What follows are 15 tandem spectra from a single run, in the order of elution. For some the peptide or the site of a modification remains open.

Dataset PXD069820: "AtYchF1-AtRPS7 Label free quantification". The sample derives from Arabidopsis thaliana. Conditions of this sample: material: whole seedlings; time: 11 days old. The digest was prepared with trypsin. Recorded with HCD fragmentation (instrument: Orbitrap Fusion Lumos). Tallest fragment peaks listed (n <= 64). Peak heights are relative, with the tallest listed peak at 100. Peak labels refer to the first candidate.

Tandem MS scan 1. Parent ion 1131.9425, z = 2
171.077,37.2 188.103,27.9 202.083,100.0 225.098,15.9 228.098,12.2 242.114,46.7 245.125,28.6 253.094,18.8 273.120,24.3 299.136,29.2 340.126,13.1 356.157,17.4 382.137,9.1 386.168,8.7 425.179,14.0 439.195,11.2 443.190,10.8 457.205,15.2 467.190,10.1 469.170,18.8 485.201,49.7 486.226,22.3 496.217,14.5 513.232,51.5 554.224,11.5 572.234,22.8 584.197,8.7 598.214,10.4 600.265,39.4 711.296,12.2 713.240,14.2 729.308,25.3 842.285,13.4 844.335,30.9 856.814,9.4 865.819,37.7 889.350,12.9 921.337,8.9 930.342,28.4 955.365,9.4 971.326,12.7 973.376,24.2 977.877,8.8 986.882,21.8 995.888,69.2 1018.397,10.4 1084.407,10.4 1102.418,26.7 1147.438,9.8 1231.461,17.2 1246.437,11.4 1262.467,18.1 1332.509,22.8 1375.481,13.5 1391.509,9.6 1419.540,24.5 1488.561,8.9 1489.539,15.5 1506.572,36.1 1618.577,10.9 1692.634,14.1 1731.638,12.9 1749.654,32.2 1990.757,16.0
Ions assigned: no ion series assigned
Likeliest peptide: none found

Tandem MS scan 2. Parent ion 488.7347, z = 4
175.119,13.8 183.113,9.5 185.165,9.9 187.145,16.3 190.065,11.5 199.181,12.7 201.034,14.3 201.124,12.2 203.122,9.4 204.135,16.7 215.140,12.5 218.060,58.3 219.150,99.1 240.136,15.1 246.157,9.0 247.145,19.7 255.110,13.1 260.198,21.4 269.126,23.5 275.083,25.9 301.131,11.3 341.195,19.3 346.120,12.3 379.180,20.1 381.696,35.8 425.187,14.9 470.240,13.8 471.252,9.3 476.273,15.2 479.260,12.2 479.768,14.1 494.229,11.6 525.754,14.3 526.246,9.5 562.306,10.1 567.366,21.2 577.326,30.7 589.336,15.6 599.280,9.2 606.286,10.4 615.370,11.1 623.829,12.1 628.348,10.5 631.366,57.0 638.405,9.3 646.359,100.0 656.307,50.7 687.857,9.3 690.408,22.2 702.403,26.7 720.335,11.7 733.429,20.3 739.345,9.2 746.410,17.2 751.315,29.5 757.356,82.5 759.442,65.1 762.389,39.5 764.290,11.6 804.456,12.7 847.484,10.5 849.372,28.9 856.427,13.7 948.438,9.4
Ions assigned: no ion series assigned
Likeliest peptide: unidentified

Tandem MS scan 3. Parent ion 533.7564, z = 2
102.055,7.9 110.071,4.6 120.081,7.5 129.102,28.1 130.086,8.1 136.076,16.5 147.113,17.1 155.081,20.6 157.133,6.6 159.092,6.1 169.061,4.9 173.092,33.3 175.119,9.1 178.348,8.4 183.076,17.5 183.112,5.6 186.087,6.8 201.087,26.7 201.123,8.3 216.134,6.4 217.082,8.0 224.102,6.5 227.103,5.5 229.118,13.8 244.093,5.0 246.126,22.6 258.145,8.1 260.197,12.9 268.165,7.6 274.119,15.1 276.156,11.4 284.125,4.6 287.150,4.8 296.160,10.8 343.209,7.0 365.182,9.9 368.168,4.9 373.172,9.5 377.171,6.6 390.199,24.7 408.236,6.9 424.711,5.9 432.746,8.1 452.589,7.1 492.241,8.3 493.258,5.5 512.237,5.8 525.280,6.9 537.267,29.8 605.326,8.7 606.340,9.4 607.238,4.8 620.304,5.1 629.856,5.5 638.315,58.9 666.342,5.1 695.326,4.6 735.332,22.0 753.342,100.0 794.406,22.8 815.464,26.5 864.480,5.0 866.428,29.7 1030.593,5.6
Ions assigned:
m/z 753.342: y6
m/z 638.315: y5
m/z 173.092: a2
m/z 537.267: y4
m/z 866.428: y7
m/z 129.102: y1-18
m/z 201.087: b2
m/z 390.199: y3
m/z 735.332: y6-18
m/z 183.076: b2-18
m/z 147.113: y1
m/z 229.118: internal LD
m/z 276.156: y2
m/z 296.160: b3-18
m/z 373.172: y3-17
m/z 201.123: internal LD-28
m/z 258.145: y2-18
m/z 130.086: y1-17
m/z 217.082: internal DT
m/z 102.055: a1
m/z 120.081: immonium F
m/z 377.171: y6^2
m/z 424.711: y7-18^2
m/z 512.237: b5-18
m/z 620.304: y5-18
m/z 244.093: internal NE
m/z 368.168: y6-18^2
Likeliest peptide: EALDTFNEK
Certainty: 99%
Molecular formula: C46H71N11O18; Order not shown by the fragments: E1-A2

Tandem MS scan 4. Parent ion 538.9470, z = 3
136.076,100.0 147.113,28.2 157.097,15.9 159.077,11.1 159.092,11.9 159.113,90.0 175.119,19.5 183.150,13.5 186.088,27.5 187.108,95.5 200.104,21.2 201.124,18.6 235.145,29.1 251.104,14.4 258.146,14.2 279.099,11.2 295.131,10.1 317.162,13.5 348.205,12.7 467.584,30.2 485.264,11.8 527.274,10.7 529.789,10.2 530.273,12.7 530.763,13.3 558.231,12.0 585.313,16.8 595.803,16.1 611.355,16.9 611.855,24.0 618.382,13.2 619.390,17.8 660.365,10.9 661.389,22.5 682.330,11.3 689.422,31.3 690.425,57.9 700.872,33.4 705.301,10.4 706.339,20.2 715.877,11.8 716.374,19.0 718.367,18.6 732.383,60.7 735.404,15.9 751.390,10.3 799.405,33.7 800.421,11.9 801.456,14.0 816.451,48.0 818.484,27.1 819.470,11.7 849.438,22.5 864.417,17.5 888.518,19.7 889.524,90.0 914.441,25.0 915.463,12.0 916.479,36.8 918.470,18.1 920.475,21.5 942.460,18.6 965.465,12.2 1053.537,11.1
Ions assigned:
m/z 187.108: a2
m/z 916.479: y8
m/z 700.872: y12^2
m/z 467.584: y12^3
m/z 706.339: y6
m/z 175.119: y1
m/z 595.803: y10^2
m/z 1053.537: y9
m/z 527.274: y9^2
Likeliest peptide: DVPIHHPLSELSDR
Certainty: 90%
Molecular formula: C70H111N21O23; Order not shown by the fragments: D1-V2, P3-I4, P7-L8, S9-D13
Likely co-fragmented peptide: SVAQASLSALK (2+), giving y1 147.113, b3 258.146, y6 618.382, y7 689.422, y9 888.518

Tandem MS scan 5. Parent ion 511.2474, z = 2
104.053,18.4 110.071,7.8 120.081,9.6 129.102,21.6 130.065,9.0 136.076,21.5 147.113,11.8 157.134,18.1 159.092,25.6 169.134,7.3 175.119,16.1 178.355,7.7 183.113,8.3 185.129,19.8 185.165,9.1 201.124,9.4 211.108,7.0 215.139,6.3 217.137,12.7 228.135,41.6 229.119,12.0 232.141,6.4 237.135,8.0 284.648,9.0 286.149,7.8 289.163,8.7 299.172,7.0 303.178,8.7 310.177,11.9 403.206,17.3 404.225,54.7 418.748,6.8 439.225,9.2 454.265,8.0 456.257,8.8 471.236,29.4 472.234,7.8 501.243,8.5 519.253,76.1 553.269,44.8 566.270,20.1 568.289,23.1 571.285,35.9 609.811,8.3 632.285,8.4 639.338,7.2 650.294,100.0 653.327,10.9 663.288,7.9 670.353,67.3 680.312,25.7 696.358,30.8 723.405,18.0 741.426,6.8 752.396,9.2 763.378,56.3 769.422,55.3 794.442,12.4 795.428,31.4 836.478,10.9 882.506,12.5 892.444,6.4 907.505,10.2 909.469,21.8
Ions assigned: no ion series assigned
Likeliest peptide: no reliable match
Several fragments fit a peptide of similar m/z: KNNVDVVIMDTAGR (3+), giving y1 175.119, y2 232.141, y3 303.178, y4 404.225, b4 456.257, y5 519.253, b5 571.285, y6 650.294, b6 670.353, y7 763.378, b7 769.422, b8 882.506

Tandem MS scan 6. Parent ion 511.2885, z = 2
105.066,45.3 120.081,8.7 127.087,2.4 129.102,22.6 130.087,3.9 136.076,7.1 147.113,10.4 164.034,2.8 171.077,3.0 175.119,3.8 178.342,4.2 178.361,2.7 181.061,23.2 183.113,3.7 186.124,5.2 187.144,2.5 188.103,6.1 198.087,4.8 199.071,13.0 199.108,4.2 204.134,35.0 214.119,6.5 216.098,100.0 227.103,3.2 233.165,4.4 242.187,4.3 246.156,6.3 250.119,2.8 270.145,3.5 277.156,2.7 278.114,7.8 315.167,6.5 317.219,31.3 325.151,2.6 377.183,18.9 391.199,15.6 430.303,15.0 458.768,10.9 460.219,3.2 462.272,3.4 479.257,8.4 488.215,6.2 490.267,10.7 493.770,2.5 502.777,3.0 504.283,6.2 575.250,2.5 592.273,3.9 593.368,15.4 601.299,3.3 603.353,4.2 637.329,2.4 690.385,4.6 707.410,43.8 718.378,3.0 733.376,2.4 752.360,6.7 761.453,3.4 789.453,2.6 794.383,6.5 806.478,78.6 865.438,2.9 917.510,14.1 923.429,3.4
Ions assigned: no ion series assigned
Likeliest peptide: unassigned

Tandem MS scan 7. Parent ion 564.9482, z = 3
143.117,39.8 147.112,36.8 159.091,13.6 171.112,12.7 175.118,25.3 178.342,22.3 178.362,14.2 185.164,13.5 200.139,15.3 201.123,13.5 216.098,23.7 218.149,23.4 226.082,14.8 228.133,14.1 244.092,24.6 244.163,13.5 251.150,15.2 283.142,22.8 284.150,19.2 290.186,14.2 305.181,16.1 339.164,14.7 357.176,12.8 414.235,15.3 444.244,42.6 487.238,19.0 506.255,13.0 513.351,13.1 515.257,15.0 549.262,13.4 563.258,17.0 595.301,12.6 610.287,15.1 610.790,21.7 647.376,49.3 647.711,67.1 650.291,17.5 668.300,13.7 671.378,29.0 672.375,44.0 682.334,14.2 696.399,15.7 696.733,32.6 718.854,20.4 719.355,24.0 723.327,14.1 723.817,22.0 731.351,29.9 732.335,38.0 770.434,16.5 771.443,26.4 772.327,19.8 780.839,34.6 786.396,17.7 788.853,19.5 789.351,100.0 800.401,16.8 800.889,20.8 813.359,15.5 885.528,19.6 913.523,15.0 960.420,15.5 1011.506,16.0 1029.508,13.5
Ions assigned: no ion series assigned
Likeliest peptide: no confident match

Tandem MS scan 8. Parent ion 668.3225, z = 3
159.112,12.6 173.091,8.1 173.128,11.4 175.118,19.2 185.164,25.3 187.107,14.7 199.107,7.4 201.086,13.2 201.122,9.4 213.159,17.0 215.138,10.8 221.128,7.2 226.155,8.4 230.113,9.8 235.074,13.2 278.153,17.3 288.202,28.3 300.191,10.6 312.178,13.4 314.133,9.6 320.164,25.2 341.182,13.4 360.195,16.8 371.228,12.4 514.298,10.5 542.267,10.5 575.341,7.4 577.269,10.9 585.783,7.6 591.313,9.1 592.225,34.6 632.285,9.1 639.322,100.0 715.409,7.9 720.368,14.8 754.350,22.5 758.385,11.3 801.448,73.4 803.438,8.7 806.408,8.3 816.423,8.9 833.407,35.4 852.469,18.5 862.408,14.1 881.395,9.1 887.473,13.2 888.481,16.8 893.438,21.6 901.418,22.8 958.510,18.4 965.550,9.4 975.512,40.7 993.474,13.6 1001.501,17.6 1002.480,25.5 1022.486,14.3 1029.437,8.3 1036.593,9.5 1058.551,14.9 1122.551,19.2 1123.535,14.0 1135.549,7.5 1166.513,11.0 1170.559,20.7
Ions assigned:
m/z 639.322: y5
m/z 833.407: b7
m/z 592.225: internal PTDYD
m/z 1002.480: y8
m/z 320.164: y5^2
m/z 901.418: y7
m/z 754.350: y6
m/z 1170.559: y10
m/z 175.118: y1
m/z 1001.501: b9
m/z 312.178: y2
m/z 577.269: y10-17^2
m/z 542.267: y4
m/z 314.133: internal PTD
m/z 881.395: y15^2
m/z 585.783: y10^2
Likeliest peptide: KLPTDYDPATFDPTEHR
Certainty: 99%
Molecular formula: C89H131N23O30; Order not shown by the fragments: K1-L2, P3-D7, P8-A9, T14-E15
Likely co-fragmented peptide: VIM[Oxidation]SSPLSTDLR (2+), giving b2 213.159, y2 288.202, b3 360.195, y5 591.313, y7 801.448, y8 888.481, y9 975.512, y10 1122.551

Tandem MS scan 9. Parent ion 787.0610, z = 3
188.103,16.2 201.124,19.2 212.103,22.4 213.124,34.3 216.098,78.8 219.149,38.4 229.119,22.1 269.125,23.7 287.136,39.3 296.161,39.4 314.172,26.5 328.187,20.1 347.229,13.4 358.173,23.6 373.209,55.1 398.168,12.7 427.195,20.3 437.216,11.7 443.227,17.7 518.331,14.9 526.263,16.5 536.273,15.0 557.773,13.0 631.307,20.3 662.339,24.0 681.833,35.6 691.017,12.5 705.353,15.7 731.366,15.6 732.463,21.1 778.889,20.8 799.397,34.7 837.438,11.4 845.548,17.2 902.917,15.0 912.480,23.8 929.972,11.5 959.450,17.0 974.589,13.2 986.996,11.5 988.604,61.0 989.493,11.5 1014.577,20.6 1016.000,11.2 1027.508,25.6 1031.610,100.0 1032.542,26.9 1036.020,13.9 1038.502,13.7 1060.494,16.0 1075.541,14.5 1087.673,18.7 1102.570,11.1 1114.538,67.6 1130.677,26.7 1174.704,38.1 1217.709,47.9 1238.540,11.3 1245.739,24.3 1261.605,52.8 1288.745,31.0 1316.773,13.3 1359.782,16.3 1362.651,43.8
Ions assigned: no ion series assigned
Likeliest peptide: not identified

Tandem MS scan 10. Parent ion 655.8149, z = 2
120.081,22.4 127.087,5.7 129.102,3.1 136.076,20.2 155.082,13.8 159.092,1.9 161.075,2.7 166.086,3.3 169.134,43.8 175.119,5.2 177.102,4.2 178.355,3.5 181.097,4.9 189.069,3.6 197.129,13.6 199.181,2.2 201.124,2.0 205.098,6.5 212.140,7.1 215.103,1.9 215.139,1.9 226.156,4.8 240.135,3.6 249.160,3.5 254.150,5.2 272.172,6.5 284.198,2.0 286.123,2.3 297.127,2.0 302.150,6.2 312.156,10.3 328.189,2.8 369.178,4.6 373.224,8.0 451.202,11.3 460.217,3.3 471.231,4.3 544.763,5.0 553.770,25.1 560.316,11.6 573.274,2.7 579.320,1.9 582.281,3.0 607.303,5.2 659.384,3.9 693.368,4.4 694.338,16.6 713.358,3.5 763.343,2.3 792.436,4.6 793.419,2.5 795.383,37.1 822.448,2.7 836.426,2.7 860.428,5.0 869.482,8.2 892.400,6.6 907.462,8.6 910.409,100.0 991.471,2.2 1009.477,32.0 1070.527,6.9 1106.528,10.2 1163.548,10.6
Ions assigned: no ion series assigned
Likeliest peptide: no peptide assigned

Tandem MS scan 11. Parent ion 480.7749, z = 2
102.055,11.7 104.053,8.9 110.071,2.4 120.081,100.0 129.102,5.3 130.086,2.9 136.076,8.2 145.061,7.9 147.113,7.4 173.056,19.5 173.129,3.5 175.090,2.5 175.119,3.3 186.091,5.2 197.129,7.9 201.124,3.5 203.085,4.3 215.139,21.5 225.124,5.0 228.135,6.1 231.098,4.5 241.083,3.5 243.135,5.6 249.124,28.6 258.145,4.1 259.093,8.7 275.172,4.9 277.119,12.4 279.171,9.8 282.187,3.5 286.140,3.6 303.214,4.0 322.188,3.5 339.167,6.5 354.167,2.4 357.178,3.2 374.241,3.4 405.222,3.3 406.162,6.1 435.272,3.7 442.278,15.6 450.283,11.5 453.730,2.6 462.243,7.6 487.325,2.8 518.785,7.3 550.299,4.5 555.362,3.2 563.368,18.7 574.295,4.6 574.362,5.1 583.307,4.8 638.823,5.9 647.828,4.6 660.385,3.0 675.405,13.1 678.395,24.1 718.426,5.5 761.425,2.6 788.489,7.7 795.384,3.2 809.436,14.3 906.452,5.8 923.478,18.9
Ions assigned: no ion series assigned
Likeliest peptide: unidentified
Several fragments fit a peptide of similar m/z: FEELNMDLFRK (3+), giving y1 147.113, b2 277.119, y2 303.214, b3 406.162, y3 450.283, y4 563.368, y5 678.395, y6 809.436, y7 923.478

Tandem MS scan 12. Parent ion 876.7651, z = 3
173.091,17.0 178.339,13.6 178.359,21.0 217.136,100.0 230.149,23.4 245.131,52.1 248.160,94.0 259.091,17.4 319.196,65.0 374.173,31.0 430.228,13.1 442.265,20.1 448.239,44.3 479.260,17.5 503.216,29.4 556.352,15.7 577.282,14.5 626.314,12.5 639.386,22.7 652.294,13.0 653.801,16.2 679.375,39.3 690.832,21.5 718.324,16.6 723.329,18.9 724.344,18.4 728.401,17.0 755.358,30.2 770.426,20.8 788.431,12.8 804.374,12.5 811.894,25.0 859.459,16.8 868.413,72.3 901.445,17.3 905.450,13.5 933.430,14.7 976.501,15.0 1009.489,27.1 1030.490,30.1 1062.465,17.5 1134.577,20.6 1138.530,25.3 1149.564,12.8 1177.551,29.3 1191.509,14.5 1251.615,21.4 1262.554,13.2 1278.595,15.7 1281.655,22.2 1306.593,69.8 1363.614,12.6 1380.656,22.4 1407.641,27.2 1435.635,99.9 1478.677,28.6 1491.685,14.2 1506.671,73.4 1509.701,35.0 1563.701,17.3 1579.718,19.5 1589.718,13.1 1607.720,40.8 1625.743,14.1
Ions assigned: no ion series assigned
Likeliest peptide: no peptide assigned
Several fragments fit a peptide of similar m/z: MLEEIEREFEEATK (2+), giving b2 245.131, y2 248.160, y3 319.196, b3 374.173, y4 448.239, b4 503.216, y5 577.282, b7 901.445, y8 1009.489, b8 1030.490, y9 1138.530, b9 1177.551, y10 1251.615, b10 1306.593, y11 1380.656, b11 1435.635, b12 1506.671, y12 1509.701, b13 1607.720

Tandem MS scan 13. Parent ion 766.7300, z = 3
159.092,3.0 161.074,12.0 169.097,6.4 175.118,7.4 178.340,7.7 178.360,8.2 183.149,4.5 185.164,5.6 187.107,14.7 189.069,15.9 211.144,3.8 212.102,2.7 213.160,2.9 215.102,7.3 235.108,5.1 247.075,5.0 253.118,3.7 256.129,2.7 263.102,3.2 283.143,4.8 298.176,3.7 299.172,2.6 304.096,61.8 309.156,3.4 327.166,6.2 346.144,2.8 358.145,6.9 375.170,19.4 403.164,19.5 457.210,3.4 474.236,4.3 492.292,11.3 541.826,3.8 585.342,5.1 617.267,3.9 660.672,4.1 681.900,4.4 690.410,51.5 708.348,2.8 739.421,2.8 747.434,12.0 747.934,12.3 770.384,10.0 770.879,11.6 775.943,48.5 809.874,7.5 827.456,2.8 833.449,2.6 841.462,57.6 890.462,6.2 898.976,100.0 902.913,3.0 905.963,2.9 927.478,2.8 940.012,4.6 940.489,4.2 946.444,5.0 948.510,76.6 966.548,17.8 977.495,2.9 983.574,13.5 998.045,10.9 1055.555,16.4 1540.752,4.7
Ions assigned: no ion series assigned
Likeliest peptide: none found

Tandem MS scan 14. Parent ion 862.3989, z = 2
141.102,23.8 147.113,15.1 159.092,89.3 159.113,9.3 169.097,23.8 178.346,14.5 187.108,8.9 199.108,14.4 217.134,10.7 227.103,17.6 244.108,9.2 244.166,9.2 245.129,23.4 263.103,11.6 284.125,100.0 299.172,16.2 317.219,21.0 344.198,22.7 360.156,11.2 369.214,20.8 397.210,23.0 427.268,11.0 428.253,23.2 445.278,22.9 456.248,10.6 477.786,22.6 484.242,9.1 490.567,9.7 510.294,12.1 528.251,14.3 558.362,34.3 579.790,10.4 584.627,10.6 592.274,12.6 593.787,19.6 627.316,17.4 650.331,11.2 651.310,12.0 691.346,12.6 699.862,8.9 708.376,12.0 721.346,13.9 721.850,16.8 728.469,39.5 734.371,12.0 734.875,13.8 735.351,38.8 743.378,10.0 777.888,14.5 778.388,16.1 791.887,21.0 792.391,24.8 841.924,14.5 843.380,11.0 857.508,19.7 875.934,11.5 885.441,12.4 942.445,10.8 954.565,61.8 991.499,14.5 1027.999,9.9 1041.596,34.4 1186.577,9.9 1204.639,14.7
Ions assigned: no ion series assigned
Likeliest peptide: unknown

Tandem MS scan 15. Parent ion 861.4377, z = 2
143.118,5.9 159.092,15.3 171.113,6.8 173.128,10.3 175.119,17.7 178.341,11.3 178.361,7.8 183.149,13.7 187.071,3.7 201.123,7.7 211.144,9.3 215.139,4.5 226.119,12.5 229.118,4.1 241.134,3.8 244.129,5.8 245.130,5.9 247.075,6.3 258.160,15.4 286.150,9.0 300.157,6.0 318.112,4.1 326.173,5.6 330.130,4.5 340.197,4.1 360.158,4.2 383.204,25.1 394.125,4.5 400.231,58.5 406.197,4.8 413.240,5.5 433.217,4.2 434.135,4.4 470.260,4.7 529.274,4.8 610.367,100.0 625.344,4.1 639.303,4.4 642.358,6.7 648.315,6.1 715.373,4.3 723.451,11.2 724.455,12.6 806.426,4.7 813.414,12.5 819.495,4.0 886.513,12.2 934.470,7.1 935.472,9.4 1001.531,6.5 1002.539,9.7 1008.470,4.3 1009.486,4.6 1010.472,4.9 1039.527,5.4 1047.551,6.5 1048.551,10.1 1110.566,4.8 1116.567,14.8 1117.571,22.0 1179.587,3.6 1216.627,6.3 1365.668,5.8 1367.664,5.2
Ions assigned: no ion series assigned
Likeliest peptide: no reliable match
Several fragments fit a peptide of similar m/z: WVDKIYELMDAVDDYIPIPQR (3+), giving y1 175.119, y3 400.231, b4 529.274, y5 610.367, b5 642.358, y6 723.451, y7 886.513, b7 934.470, b8 1047.551, y9 1116.567